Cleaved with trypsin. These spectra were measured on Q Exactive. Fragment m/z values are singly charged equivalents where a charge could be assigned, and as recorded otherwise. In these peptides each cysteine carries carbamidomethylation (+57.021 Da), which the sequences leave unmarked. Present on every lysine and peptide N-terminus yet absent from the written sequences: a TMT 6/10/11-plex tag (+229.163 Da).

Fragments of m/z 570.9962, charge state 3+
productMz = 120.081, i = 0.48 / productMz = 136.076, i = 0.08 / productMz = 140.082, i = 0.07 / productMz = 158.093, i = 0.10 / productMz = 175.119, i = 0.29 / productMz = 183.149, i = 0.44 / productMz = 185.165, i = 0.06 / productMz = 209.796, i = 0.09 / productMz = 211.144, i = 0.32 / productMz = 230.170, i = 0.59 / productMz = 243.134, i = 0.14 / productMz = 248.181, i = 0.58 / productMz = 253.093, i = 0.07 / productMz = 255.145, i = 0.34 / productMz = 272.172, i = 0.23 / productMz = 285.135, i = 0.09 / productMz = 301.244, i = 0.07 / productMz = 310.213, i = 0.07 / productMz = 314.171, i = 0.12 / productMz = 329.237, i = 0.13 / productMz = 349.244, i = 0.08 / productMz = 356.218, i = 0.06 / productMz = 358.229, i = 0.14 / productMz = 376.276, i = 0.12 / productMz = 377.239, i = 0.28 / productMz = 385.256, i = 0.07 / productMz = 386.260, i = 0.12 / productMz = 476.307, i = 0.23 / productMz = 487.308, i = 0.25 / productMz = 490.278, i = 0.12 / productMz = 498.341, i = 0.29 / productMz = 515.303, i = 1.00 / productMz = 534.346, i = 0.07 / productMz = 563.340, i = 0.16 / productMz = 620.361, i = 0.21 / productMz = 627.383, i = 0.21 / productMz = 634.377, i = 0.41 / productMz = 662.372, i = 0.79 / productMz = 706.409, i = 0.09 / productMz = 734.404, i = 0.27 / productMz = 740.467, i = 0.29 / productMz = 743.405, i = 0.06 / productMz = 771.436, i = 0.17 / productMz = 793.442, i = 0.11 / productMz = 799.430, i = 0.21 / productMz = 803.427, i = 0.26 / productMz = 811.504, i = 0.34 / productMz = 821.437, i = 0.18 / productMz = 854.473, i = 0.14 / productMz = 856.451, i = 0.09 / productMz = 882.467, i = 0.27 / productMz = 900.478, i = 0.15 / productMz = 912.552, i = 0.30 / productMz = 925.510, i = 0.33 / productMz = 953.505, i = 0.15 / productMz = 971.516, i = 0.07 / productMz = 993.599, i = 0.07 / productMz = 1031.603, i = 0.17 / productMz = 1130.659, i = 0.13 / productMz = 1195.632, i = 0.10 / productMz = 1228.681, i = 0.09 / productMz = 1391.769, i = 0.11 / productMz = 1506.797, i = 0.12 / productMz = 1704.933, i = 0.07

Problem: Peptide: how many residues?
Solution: 13 residues.

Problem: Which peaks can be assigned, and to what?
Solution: 515.303 -> b3; 662.372 -> b4; 230.170 -> whole tag; 120.081 -> immonium F; 183.149 -> int LP-CO; 634.377 -> a4; 255.145 -> y2-NH3; 811.504 -> y7; 211.144 -> int LP; 912.552 -> y8; 740.467 -> y6; 175.119 -> y1; 498.341 -> y4; 882.467 -> b6-H2O; 487.308 -> a3; 272.172 -> y2; 627.383 -> y5; 799.430 -> b5; 771.436 -> a5; 1031.603 -> y9-H2O; 953.505 -> b7-H2O; 900.478 -> b6; 243.134 -> int LE; 329.237 -> b1; 314.171 -> int ALE; 386.260 -> b2; 158.093 -> y1-NH3; 1195.632 -> b9-H2O; 285.135 -> int FH; 971.516 -> b7; 301.244 -> a1; 385.256 -> y3; 356.218 -> int LEL

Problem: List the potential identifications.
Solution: VGEFHTALELLPR
Est. probability: 0.99

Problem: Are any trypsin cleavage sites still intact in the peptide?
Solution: There are none.

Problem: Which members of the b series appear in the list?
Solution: b1, b2, b3, b4, b5, b6 and b7.